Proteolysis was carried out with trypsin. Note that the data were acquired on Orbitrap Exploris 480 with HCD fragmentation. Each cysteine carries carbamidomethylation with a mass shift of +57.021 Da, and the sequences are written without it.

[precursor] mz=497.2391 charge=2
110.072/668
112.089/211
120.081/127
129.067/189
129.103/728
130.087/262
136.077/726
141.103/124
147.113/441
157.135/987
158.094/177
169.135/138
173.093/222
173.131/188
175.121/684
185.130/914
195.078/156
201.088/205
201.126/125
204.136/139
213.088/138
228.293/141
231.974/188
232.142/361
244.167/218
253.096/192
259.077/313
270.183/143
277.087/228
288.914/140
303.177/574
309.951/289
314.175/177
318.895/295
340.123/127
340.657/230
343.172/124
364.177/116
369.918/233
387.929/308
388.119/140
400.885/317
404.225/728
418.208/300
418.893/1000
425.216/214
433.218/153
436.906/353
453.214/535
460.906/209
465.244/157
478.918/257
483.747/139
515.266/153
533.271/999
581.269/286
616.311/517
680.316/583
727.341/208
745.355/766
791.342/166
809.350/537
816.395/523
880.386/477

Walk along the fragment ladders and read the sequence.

The precursor ion (m/z 497.2391, charge 2+) has a neutral mass of 992.464 Da.

Take water plus a proton (19.018) as the start and read the y series from the C-terminus:
y1 175.121: +156.103 = R
y2 232.142: +57.021 = G
y3 303.177: +71.035 = A
y4 404.225: +101.048 = T
y5 533.271: +129.046 = E
y6 680.316: +147.045 = M(+15.99)
y7 809.350: +129.034 = E
y8 880.386: +71.036 = A
Difference between MH+ and the last y ion: 113.08 = L/I

For the b series, read from the N-terminus and start from a proton (1.007):
b2 185.130: +184.123 = maybe A + L/I; order not shown
b3 314.175: +129.045 = E

The peptide comes out as LAEM[Oxidation]ETAGR, calculated mass 992.460 Da. The ladders do not distinguish L from I.

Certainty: secure
Fragment matches: 533.27: y5 | 157.14: a2 | 185.13: b2 | 745.36: y7-64 | 404.23: y4 | 175.12: y1 | 680.32: y6 | 303.18: y3 | 809.35: y7 | 616.31: y6-64 | 880.39: y8 | 232.14: y2 | 340.66: y6^2 | 112.09: Imm-R-17 | 158.09: y1-17 | 314.18: b3 | 791.34: y7-18 | 465.24: p-64^2 | 515.27: y5-18